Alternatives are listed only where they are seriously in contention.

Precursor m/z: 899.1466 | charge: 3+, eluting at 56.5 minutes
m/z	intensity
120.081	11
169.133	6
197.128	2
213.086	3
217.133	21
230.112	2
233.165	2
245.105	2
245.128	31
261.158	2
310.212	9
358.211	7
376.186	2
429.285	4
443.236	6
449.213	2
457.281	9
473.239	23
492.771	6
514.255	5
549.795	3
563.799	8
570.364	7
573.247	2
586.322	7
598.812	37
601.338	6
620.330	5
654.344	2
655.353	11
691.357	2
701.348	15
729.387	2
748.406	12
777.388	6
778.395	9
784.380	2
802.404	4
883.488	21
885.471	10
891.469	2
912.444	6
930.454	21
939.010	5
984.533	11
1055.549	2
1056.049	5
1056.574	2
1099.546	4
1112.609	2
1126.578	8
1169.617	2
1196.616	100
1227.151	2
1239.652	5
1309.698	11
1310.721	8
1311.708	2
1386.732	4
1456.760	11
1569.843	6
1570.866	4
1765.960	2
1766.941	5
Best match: PFIDLDTQPVLFIPDVHFANLQR
Confidence: very high
Modified residues: none; Monoisotopic mass: 2694.4170 Da; Mass error: +0.4 ppm; Matched intensity: 86%; Bond coverage: 16 of 22; Precursor neutral mass: 2694.418 Da
Labelled peaks: 601.338 [y5]; 748.406 [y6]; 885.471 [y7]; 443.236 [y7++]; 984.533 [y8]; 492.771 [y8++]; 1099.546 [y9]; 1196.616 [y10]; 598.812 [y10++]; 1309.698 [y11]; 655.353 [y11++]; 1456.760 [y12]; 1569.843 [y13]; 1765.960 [y15]; 883.488 [y15++]; 1055.549 [y18++]; 1169.617 [y20++]; 245.128 [b2]; 358.211 [b3]; 473.239 [b4]; 586.322 [b5]; 701.348 [b6]; 802.404 [b7]; 930.454 [b8]; 1126.578 [b10]; 1239.652 [b11]; 1386.732 [b12]; 939.010 [y16-NH3++]; 784.380 [b7-H2O]; 912.444 [b8-H2O]; 217.133 [a2]; 169.133 [int. PV-CO]; 197.128 [int. PV]; 213.086 [int. PD]; 230.112 [int. TQ]; 233.165 [int. FI-CO]; 261.158 [int. FI]; 310.212 [int. PVL]; 376.186 [int. FID]; 449.213 [int. PDVH]; 457.281 [int. PVLF]; 570.364 [int. PVLFI]; 120.081 [imm F]; 1056.049 [y18++ isotope]

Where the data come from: The sample material stems from Homo sapiens. Digestion protease: trypsin. The peptide ions were fragmented by HCD.